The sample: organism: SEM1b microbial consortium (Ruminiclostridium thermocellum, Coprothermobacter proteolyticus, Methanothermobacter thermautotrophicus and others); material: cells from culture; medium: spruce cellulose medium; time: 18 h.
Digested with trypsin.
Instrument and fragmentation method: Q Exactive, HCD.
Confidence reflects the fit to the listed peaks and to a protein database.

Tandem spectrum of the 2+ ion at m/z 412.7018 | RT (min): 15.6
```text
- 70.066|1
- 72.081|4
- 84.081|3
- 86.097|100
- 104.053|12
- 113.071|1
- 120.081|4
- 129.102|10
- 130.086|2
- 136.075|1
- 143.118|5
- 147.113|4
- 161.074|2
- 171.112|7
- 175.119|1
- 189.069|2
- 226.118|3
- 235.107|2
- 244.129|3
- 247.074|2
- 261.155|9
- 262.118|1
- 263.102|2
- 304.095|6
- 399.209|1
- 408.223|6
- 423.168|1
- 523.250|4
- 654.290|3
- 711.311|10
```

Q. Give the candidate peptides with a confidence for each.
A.
  LGMDFNK | near certain

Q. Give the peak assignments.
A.
y1 +K: 147.11
y2 +N: 261.16
y3 +F: 408.22
y4 +D: 523.25
y5 +M: 654.29
y6 +G: 711.31
b2 +LG: 171.11
y1-H2O: 129.10
y1-NH3: 130.09
y2-NH3: 244.13
a2: 143.12
internal GM-CO: 161.07
internal GM: 189.07
internal DF-CO: 235.11
internal MD: 247.07
internal FN: 262.12
internal DF: 263.10
internal GMD: 304.10
immonium K-NH3: 84.08
immonium L/I: 86.10
immonium M: 104.05
immonium F: 120.08

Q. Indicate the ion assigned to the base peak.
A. For m/z 86.097, the assignment is immonium L/I: the immonium ion of leucine or isoleucine.

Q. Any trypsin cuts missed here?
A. No missed sites.

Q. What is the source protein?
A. Glutamate dehydrogenase (COPRO5265_0158, B5Y6Y1, Coprothermobacter proteolyticus), residues 206 to 212.

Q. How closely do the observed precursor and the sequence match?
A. Theoretical m/z 412.7022; mass error -0.9 ppm.